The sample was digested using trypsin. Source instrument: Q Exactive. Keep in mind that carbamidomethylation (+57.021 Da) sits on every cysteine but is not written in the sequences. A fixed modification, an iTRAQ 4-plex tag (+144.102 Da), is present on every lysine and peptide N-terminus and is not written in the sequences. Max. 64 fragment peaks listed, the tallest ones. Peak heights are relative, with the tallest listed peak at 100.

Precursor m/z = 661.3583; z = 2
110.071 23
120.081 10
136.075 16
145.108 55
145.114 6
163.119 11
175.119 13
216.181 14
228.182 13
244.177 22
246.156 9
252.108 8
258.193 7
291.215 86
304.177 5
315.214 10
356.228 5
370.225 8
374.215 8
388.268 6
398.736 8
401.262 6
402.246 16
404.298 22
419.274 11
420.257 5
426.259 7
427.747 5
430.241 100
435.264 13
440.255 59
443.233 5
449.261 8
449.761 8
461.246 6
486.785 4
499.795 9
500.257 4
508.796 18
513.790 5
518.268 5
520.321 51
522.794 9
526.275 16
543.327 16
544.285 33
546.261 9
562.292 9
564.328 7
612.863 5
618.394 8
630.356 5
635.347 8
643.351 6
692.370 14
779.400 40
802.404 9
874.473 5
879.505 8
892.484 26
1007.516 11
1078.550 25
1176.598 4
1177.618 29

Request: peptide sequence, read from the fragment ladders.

The 2+ precursor ion, m/z 661.3583, has neutral mass 1320.702 Da.

y series, C-terminal residue first, counted from water plus a proton (19.018):
y1 291.215: +272.197 = K(+144.10)
y2 419.274: +128.059 = Q
y3 520.321: +101.047 = T
y4 635.347: +115.026 = D
y5 692.370: +57.023 = G
y6 779.400: +87.030 = S
y7 892.484: +113.084 = L/I
y8 1007.516: +115.032 = D
y9 1078.550: +71.034 = A
Last y -> MH+ (whole peptide): 243.16 = V with the terminal +144.10

In the b series, reading runs from the N-terminus and begins at a proton (1.007):
b1 244.177: +243.170 = V with the terminal +144.10
b2 315.214: +71.037 = A
b3 430.241: +115.027 = D
b4 543.327: +113.086 = L/I
b5 630.356: +87.029 = S
b7 802.404: +172.048 = a gap, perhaps D + G
The whole peptide (MH+ - H2O) lies 501.29 above the last b ion, matching a gap, not read here

With a calculated mass of 1320.713 Da, VADISGDTQK is the matched peptide. The masses do not tell L from I, so that choice is not read from the ladders.

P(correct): 0.90
Peak assignments: 291.22 y1, 419.27 y2, 520.32 y3, 635.35 y4, 692.37 y5, 779.40 y6, 892.48 y7, 1007.52 y8, 1078.55 y9, 244.18 b1, 315.21 b2, 430.24 b3, 543.33 b4, 630.36 b5, 802.40 b7, 401.26 y2-H2O, 874.47 y7-H2O, 216.18 a1, 402.25 a3, 145.11 intact tag